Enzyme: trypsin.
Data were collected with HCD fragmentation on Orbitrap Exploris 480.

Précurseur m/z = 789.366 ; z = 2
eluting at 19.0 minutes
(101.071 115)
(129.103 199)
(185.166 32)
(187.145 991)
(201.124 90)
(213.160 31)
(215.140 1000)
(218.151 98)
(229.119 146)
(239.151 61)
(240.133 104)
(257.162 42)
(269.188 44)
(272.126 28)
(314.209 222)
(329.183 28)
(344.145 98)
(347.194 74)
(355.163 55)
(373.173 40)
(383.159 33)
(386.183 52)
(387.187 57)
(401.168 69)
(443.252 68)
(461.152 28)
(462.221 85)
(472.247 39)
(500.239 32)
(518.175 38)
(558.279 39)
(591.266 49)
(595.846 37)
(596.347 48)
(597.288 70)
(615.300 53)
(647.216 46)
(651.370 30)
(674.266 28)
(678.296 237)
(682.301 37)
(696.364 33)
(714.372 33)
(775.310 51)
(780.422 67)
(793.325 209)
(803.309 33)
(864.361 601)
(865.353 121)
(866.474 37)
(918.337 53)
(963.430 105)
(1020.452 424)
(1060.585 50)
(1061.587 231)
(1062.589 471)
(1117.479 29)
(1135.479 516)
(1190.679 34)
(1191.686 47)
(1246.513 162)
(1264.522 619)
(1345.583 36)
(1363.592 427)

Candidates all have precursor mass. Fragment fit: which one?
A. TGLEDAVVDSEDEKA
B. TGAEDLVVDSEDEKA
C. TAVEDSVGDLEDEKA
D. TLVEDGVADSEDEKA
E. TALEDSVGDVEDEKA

Answer: D, TLVEDGVADSEDEKA. For the b and y ions, the match counts are 6 for A, 6 for B, 4 for C, 19 for D and 4 for E.

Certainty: near certain, 99%
Fragment annotation:
218.151	y2
347.194	y3
462.221	y4
591.266	y5
678.296	y6
793.325	y7
864.361	y8
963.430	y9
1020.452	y10
1135.479	y11
1264.522	y12
1363.592	y13
682.301	y13++
215.140	b2
314.209	b3
443.252	b4
558.279	b5
615.300	b6
714.372	b7
201.124	y2-NH3
329.183	y3-H2O
775.310	y7-H2O
1246.513	y12-H2O
1345.583	y13-H2O
597.288	b6-H2O
696.364	b7-H2O
187.145	a2
185.166	int(LV-CO)
213.160	int(LV)
229.119	int(VE)
272.126	int(DGV)
344.145	int(VED)
355.163	int(DEK-H2O)
373.173	int(DEK)
401.168	int(VEDG)
461.152	int(SEDE)